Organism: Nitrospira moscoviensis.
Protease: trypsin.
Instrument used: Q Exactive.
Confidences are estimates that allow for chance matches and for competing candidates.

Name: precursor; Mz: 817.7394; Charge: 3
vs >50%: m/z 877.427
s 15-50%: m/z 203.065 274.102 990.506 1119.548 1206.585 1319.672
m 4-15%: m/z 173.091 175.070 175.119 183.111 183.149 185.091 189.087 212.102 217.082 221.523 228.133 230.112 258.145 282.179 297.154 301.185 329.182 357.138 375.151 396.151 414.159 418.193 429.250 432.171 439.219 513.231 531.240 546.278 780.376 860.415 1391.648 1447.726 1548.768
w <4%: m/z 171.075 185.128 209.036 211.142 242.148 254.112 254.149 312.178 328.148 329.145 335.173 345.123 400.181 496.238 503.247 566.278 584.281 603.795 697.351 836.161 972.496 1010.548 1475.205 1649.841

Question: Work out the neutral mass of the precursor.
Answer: A neutral mass of 2450.196 Da follows from (m/z − 1.00728) × 3.

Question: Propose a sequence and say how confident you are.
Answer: SDATGVALSTTQLSELPSFSFHR
Confidence: near certain, 99%

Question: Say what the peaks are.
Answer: 171.075 int(ST-18), 173.091 int(AT), 175.070 a2, 175.119 y1, 183.149 int(LP-28), 185.091 int(PS), 185.128 int(AL), 189.087 int(ST), 203.065 b2, 211.142 int(LP), 212.102 int(TQ-18), 217.082 int(SE), 228.133 int(GVA), 230.112 int(TQ), 242.148 int(QL), 258.145 int(TGV), 274.102 b3, 312.178 y2, 329.182 int(QLS), 357.138 b4-18, 375.151 b4, 414.159 b5-18, 418.193 int(STTQ), 432.171 b5, 439.219 y7(2+), 503.247 a6, 513.231 b6-18, 531.240 b6, 546.278 y4, 603.795 y10(2+), 697.351 b8-18, 780.376 y6, 877.427 y7, 972.496 y8-18, 990.506 y8, 1119.548 y9, 1206.585 y10, 1319.672 y11, 1447.726 y12, 1548.768 y13, 1649.841 y14

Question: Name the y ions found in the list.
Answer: y1, y2, y4, y6, y7, y8, y9, y10, y11, y12, y13 and y14.